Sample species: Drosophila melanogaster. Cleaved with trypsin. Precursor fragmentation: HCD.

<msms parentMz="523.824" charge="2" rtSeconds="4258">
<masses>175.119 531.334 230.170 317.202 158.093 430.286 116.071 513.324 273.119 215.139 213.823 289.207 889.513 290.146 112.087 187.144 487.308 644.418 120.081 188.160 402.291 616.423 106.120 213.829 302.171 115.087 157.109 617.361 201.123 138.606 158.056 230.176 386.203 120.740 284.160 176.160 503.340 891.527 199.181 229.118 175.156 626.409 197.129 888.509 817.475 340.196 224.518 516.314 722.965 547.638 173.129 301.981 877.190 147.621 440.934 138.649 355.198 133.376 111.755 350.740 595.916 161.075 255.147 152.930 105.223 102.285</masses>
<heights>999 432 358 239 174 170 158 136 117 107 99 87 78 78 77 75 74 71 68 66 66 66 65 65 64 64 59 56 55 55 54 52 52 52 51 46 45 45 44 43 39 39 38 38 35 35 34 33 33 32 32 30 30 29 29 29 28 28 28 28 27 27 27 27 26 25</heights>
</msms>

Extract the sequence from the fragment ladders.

The precursor, m/z 523.824 with charge state 2+, has neutral mass 1045.633 Da.

From the C-terminus, the y series, with water plus one proton (19.018) as its origin:
y1 175.119: +156.101 = R
y2 290.146: +115.027 = D
y4 516.314: +226.168 = a gap consistent with L/I + L/I
y5 617.361: +101.047 = T
What is left from the last y ion to MH+: 429.28 = a gap that could be L/I + S, or T + V, after taking off the terminal +229.16

Reading the b ions from the N-terminus, with a proton (1.007) as the start:
b1 317.202: +316.195 = S with the terminal +229.16
b2 430.286: +113.084 = L/I
b3 531.334: +101.048 = T
b4 644.418: +113.084 = L/I
Spacing between the final b ion and MH+ minus water: 384.21 = a stretch of undetermined residues

The complement of y 290.146 lies 113.08 from b 644.418: L/I

For the matched peptide, (+229.16)-SITLIDR, the calculated mass is 1045.633 Da. The mass differences alone cannot distinguish L from I.

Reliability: confident
Fragment annotation:
112.087	imm. R-NH3
157.109	y1-H2O
158.093	y1-NH3
175.119	y1
187.144	int IT-CO
197.129	int IT-H2O
201.123	int ID-CO
215.139	int IT
229.118	int ID
230.170	whole tag
273.119	y2-NH3
289.207	a1
290.146	y2
317.202	b1
386.203	y3-NH3
402.291	a2
430.286	b2
503.340	a3
513.324	b3-H2O
516.314	y4
531.334	b3
616.423	a4
617.361	y5
626.409	b4-H2O
644.418	b4